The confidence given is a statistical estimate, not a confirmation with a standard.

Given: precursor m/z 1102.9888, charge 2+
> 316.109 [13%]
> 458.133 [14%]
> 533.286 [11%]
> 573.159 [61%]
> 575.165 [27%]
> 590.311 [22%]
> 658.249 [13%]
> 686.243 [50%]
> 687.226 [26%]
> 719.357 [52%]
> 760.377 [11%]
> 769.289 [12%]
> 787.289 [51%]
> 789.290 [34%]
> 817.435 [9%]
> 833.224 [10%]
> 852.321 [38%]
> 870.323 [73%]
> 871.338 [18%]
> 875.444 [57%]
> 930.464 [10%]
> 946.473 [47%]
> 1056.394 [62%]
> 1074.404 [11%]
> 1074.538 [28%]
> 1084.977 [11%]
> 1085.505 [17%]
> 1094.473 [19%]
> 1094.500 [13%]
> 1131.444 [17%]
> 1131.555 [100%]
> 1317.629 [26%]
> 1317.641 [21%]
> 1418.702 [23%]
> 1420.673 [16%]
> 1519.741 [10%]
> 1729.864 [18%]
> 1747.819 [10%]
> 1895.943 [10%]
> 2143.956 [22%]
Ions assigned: 533.29 = y5, 590.31 = y6 +G, 719.36 = y7 +E, 875.44 = y9 +GV, 946.47 = y10 +A, 1074.54 = y11 +Q, 1131.56 = y12 +G, 1317.64 = y13 +W, 1418.70 = y14 +T, 1519.74 = y15 +T, 760.38 = y15++, 1747.82 = y17 +DI, 458.13 = b5, 573.16 = b6 +D, 686.24 = b7 +I, 787.29 = b8 +T, 1074.40 = b10 +TW, 1131.44 = b11 +G, 1729.86 = y17-H2O, 769.29 = b8-H2O, 870.32 = b9-H2O, 1056.39 = b10-H2O, 658.25 = a7, 1094.47 = p-NH3++
Peptide candidates:
1) C[+39.9949]GGAEDITTWGQAGVEGSLADK - 70%

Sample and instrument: Enzymatic digestion was performed using trypsin. MS instrument: timsTOF Pro.